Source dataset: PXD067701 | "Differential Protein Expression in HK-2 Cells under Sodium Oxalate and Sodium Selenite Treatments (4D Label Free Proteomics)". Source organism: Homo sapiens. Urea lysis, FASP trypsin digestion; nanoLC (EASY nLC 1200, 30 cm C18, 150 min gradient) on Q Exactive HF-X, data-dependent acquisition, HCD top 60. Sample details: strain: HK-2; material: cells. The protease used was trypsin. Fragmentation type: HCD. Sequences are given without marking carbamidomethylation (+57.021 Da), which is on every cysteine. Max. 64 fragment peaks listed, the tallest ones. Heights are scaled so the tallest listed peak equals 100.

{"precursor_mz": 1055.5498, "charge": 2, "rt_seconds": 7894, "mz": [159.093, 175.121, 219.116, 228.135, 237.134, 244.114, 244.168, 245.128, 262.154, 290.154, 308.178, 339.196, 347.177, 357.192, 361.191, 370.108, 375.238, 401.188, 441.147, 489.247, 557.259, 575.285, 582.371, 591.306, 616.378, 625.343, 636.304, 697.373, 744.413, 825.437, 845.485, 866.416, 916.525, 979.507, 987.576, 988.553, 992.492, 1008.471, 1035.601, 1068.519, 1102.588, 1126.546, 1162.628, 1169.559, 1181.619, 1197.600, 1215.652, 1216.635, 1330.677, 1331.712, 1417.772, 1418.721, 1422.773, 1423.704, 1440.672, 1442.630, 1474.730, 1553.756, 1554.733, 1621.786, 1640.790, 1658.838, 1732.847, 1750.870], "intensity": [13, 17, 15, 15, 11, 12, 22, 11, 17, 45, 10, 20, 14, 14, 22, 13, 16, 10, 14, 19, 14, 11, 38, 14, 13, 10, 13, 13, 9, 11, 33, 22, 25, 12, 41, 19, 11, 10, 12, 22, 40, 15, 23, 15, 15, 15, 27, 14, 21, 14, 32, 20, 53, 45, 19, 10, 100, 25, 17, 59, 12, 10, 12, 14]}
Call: AAFAQFGSDLDAATQQLLSR (prob. 99%)
Chemical formula: C92H144N26O31 | Precursor error: +17.0 ppm | Cleavages seen: 14 of 19 | Source protein: ATP synthase F(1) complex subunit alpha, mitochondrial (ATP5F1A, P25705) | Observed mass: 2109.085 Da | Stretches of unproven order: A1-F3, G7-S8, T14-Q15, Q16-L17
Peaks accounted for:
m/z 175.121: y1
m/z 262.154: y2
m/z 375.238: y3
m/z 616.378: y5
m/z 845.485: y7
m/z 916.525: y8
m/z 987.576: y9
m/z 1102.588: y10
m/z 1215.652: y11
m/z 1330.677: y12
m/z 1474.730: y14
m/z 1621.786: y15
m/z 290.154: b3
m/z 361.191: b4
m/z 489.247: b5
m/z 636.304: b6
m/z 1008.471: b10
m/z 245.128: y2-NH3
m/z 1732.847: y16-NH3
m/z 219.116: int(AF)